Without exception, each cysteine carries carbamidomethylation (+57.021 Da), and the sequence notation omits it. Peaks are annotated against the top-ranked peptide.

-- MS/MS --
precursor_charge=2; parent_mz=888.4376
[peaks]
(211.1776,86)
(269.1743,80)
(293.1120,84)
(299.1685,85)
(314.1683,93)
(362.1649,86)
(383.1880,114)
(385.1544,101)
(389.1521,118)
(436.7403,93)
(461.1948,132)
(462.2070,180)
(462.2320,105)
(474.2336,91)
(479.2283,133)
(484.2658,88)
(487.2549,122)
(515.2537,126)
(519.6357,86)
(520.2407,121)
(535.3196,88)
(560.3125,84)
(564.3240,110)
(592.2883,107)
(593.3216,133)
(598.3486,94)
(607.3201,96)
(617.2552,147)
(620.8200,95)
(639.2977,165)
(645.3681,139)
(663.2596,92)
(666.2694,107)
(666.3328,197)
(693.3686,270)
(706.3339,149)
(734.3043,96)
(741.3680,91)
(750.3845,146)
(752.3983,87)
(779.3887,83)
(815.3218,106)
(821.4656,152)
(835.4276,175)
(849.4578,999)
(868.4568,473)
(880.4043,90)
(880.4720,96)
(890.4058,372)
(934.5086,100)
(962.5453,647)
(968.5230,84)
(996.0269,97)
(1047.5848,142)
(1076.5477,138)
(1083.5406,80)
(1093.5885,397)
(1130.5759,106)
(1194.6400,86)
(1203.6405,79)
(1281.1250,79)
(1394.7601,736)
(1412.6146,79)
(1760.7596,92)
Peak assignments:
b4	479.2283
b6 +IT	693.3686
b7 +G	750.3845
b8 +V	849.4578
b9 +L	962.5453
b10 +M	1093.5885
b11 +T	1194.6400
y3-H2O	362.1649
b4-NH3	462.2070
b10-NH3	1076.5477
a8	821.4656
Putative peptide: NLHNITGVLMTDSDFV
Conf.: high
Chemical formula: C77H122N20O26S; Calculated mass: 1774.8560 Da; Precursor mass error: +2.6 ppm; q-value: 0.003; Precursor neutral mass: 1774.861 Da; Specificity: one end was not made by the enzyme

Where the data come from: The sample under study is from Mus musculus. The digest was prepared with trypsin. Mass spectrometer used: timsTOF Pro. Charge deconvolution was applied to those fragments whose charge was readable.